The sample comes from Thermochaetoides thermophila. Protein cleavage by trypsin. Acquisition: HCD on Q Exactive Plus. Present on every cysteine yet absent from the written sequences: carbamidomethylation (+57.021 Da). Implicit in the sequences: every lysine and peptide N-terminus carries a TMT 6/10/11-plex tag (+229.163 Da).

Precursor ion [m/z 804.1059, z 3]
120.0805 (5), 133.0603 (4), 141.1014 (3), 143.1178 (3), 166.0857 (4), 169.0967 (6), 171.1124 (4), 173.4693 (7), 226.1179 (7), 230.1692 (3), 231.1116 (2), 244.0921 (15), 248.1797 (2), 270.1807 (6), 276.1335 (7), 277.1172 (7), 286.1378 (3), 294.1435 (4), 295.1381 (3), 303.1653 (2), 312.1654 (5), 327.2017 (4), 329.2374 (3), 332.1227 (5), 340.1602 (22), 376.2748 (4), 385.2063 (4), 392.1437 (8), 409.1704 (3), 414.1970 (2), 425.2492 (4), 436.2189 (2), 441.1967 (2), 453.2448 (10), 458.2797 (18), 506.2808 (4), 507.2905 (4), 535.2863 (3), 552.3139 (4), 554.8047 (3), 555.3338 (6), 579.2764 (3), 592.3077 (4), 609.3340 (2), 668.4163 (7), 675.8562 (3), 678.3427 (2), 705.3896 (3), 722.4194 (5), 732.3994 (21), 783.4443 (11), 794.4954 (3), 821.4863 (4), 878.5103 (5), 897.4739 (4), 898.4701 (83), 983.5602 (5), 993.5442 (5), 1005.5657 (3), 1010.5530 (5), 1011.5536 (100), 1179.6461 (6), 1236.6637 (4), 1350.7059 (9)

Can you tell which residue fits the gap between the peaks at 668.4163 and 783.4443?
Delta = 115.0280; match: aspartate (D) (residue mass 115.0269).

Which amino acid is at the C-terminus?
Residue: phenylalanine (F).

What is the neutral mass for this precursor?
The calculation (m/z − 1.00728) × 3 returns 2409.296 Da.

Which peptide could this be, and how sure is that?
* VEPIDDLPAGNIVGLVGIDQF [99%]

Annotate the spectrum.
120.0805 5 F immonium
133.0603 4 unknown
141.1014 3 int PA-CO
143.1178 3 int GL-CO
166.0857 4 y(1)
169.0967 6 int PA
171.1124 4 int GL
173.4693 7 unknown
226.1179 7 int PAG
230.1692 3 intact tag
231.1116 2 unknown
244.0921 15 int DQ
248.1797 2 unknown
270.1807 6 int IVG
276.1335 7 y(2)-H2O
277.1172 7 y(2)-NH3
286.1378 3 int GID
294.1435 4 y(2)
295.1381 3 unknown
303.1653 2 unknown
312.1654 5 unknown
327.2017 4 int NIV
329.2374 3 b(1)
332.1227 5 unknown
340.1602 22 int PAGN
376.2748 4 unknown
385.2063 4 int VGID
392.1437 8 y(3)-NH3
409.1704 3 y(3)
414.1970 2 int GIDQ
425.2492 4 unknown
436.2189 2 unknown
441.1967 2 int PIDD
453.2448 10 int PAGNI
458.2797 18 b(2)
506.2808 4 unknown
507.2905 4 unknown
535.2863 3 unknown
552.3139 4 int PAGNIV
554.8047 3 unknown
555.3338 6 b(3)
579.2764 3 y(5)
592.3077 4 unknown
609.3340 2 unknown
668.4163 7 b(4)
675.8562 3 unknown
678.3427 2 y(6)
705.3896 3 unknown
722.4194 5 unknown
732.3994 21 unknown
783.4443 11 b(5)
794.4954 3 unknown
821.4863 4 unknown
878.5103 5 unknown
897.4739 4 unknown
898.4701 83 b(6)
983.5602 5 a(7)
993.5442 5 b(7)-H2O
1005.5657 3 unknown
1010.5530 5 unknown
1011.5536 100 b(7)
1179.6461 6 b(9)
1236.6637 4 b(10)
1350.7059 9 b(11)

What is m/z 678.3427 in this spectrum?
It is y(6) at m/z 678.3427: the last 6 residues (VGIDQF), charge 1+.